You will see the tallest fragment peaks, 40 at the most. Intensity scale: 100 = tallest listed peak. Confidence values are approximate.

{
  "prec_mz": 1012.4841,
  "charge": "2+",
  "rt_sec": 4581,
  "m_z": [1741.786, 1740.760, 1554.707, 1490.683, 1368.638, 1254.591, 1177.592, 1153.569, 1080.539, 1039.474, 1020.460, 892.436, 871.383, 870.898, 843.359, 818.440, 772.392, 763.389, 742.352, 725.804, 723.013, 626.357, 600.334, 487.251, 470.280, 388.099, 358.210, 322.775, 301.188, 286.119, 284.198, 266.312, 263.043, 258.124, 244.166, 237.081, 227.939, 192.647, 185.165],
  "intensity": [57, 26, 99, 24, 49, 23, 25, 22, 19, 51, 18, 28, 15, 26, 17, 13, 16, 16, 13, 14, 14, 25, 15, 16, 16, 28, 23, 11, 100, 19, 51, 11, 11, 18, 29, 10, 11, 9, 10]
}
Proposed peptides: {"GIIWGEDTLM[Oxidation]EYLENPK": 0.99}
PTMs: oxidation on M10; Formula: C91H138N20O30S; Calculated mass: 2022.9608 Da; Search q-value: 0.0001; Protein: Cytochrome c (CYCS, P99999); Position in protein: 57-73; Measured neutral mass: 2022.954 Da
Identified fragments:
244.166	y2
358.210	y3
487.251	y4
600.334	y5
763.389	y6
892.436	y7
1039.474	y8
1368.638	y11
1554.707	y13
1740.760	y14
870.898	y14++
284.198	b3
470.280	b4

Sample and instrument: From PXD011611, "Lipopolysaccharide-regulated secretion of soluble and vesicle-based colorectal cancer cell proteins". Material from Homo sapiens was analysed. Experimental condition: health: colorectal cancer. Proteins were proteolysed with trypsin. MS instrument: Q Exactive | fragmentation: HCD.